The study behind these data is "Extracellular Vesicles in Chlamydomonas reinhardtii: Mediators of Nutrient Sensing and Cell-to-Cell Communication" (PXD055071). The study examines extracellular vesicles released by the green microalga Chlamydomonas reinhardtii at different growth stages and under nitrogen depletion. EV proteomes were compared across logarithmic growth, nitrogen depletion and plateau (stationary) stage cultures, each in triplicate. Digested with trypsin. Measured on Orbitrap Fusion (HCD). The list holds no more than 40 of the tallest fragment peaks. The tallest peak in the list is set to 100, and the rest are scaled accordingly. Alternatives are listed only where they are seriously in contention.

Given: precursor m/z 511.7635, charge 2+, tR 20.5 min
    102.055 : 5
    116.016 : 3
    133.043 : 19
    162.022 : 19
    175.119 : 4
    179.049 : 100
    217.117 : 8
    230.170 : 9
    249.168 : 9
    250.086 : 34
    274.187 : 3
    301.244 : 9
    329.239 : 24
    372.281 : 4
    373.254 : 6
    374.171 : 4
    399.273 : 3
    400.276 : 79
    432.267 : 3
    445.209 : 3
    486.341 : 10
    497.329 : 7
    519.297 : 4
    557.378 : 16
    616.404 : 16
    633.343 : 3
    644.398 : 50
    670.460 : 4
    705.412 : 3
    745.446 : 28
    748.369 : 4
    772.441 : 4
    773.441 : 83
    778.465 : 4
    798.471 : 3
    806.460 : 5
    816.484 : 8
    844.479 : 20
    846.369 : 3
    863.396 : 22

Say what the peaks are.
179.049 (y1 +C(cam)); 250.086 (y2 +A); 329.239 (b1 +(tmt)-V); 400.276 (b2 +A); 497.329 (b3 +P); 644.398 (b4 +F); 773.441 (b5 +E); 844.479 (b6 +A); 301.244 (a1); 372.281 (a2); 616.404 (a4); 745.446 (a5); 816.484 (a6); 374.171 (internal-PFE); 445.209 (internal-APFE); 102.055 (imm(E)); 133.043 (imm(C(cam))); 230.170 (tag ion)

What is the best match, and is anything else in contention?
(tmt)-VAPFEAC(cam) [0.99]

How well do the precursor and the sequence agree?
The calculated m/z comes out at 511.7626, for an error of +1.8 ppm.

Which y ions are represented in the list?
y1 and y2.